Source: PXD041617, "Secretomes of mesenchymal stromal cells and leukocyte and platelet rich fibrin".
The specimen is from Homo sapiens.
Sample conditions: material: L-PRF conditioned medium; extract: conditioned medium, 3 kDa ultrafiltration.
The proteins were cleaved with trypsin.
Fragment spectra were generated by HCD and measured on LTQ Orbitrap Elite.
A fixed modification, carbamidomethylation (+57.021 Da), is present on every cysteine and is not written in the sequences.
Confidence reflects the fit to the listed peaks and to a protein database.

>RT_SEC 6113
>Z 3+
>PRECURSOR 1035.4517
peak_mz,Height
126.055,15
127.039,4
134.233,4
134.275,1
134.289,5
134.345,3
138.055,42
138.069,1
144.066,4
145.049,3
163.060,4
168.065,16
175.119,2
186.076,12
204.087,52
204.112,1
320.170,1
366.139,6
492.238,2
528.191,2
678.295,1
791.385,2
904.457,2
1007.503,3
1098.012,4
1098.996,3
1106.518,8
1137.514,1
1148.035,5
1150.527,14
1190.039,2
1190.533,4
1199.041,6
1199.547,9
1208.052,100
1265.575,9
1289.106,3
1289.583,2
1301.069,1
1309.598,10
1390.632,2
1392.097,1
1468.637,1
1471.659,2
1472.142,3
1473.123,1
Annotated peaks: y1 +R = 175.119, b2 +YR = 320.170, b8 = 791.385, b9 +L = 904.457, b11 +MD = 1150.527, b12-NH3 = 1190.533, ox HexNAc fragment = 138.055, ox HexNAc fragment = 144.066, ox HexNAc-2H2O = 168.065, ox HexNAc-H2O = 186.076, ox HexNAc = 204.087, ox HexHexNAc = 366.139, ox Hex2HexNAc = 528.191, Y0²⁺ = 1106.518, Y1²⁺ = 1208.052, Y2²⁺ = 1309.598, Y3²⁺ = 1390.632, Y4²⁺ = 1471.659
Ranked matches:
  YRGTAGNALMDGASQLMGEN(HexNAc2Hex3)R: strong
Chemical formula: C123H202N32O57S2 | Calculated monoisotopic mass: 3103.3333 Da | Precursor mass error: -0.0 ppm | Explained intensity: 74% | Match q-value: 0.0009 | Protein's organism: Homo sapiens | Neutral mass: 3103.333 Da | Order not shown by the fragments: Y1-R2, G3-A8, M10-D11, G12-N20